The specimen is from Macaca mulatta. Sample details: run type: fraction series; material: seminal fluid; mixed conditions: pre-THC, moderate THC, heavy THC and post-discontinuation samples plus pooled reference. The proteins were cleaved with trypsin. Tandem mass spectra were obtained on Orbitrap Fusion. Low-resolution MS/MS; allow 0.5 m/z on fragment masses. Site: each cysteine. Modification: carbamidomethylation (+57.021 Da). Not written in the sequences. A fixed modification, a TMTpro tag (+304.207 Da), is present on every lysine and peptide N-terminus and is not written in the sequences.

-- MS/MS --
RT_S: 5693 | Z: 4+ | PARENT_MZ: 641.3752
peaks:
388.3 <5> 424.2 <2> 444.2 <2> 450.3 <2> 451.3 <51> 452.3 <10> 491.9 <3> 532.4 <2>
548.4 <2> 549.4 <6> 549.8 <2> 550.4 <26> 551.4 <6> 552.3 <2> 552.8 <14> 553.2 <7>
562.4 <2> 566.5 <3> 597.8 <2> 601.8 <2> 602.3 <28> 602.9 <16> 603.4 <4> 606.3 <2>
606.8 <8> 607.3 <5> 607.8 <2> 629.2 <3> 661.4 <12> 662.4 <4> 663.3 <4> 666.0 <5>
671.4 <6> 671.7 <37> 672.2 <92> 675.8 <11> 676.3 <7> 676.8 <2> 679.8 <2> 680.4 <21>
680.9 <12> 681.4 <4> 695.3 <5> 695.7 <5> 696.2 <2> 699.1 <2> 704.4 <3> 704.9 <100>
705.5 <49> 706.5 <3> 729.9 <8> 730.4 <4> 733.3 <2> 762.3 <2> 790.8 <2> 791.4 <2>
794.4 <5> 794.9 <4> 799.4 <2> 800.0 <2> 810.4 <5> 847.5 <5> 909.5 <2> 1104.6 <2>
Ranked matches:
#1 GSIVWQEVFDDKVK (99%)
Chemical formula: C100[13C]21H191N21[15N]6O32
Error: +1.6 ppm
Intensity explained: 41%
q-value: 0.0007
Fragment matches: 451.3 = y1, 452.3 = y1 M+1, 491.9 = y3(2+), 549.4 = y4(2+), 550.4 = y2, 551.4 = y2 M+1, 552.8 = b7(2+), 562.4 = b3, 602.3 = b8(2+), 606.8 = y5(2+), 661.4 = b4, 662.4 = b4 M+1, 675.8 = b9(2+), 680.4 = y6(2+), 705.5 = y12(3+), 729.9 = y7(2+), 794.4 = y8(2+), 847.5 = b5